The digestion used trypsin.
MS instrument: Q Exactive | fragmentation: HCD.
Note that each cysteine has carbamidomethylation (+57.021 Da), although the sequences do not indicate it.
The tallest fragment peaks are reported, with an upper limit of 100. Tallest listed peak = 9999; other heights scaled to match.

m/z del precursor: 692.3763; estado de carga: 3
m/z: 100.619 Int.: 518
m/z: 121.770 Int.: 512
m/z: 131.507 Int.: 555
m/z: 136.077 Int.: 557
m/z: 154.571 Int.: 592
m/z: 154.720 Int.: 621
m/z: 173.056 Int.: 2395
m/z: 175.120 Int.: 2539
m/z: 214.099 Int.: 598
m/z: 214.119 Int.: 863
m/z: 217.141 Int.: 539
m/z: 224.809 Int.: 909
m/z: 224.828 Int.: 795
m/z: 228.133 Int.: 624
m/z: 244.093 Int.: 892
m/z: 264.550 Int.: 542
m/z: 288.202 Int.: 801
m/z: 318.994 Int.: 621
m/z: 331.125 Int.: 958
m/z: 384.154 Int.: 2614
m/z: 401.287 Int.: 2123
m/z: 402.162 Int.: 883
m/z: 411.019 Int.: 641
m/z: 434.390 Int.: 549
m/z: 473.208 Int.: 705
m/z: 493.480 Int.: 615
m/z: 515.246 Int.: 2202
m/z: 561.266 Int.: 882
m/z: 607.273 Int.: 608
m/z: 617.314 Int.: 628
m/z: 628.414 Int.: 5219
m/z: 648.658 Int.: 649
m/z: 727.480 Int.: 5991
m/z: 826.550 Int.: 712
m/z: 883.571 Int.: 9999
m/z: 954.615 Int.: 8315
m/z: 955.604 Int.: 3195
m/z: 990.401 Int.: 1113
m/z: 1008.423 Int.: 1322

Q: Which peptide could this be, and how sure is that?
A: DGASAIYGSDAIAGVVNIILR
Confidence: very strong

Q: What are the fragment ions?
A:
  136.08 imm Y
  173.06 b(2)
  175.12 y(1)
  214.12 int. VN
  228.13 int. NI
  244.09 b(3)
  288.20 y(2)
  331.13 b(4)
  384.15 b(5)-H2O
  401.29 y(3)
  402.16 b(5)
  515.25 b(6)
  628.41 y(5)
  727.48 y(6)
  826.55 y(7)
  883.57 y(8)
  954.62 y(9)
  1008.42 b(11)

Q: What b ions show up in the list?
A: b2, b3, b4, b5, b6 and b11.

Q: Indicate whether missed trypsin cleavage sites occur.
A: None.